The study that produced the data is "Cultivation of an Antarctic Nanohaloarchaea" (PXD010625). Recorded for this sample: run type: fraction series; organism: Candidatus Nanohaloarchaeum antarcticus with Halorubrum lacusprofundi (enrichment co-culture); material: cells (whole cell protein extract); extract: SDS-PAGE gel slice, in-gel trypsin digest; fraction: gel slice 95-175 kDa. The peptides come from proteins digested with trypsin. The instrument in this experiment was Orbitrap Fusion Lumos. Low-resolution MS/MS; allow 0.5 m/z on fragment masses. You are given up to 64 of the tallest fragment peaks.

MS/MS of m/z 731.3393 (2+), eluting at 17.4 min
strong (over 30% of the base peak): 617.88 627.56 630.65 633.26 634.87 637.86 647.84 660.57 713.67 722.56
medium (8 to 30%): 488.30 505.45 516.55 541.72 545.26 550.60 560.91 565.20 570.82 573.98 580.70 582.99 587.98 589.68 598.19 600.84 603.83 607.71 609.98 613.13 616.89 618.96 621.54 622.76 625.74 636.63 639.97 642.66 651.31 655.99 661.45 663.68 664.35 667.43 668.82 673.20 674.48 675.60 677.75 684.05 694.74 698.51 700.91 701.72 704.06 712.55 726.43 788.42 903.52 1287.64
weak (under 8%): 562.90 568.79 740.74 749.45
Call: EADDKDHYANKR
Probability correct: 0.99
Other possibilities: none close
Molecular formula: C60H92N20O23 | Calculated mass: 1460.6644 Da | Precursor error: -0.3 ppm | Explained intensity: 23% | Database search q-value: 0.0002 | Precursor neutral mass: 1460.664 Da | Stretches of unproven order: E1-D3, A9-K11
Peak identities:
488.30  y_4
516.55  y_8++
573.98  y_9++
633.26  y_5-H2O
651.31  y_5
722.56  p-H2O++
788.42  y_6
903.52  y_7
1287.64  b_11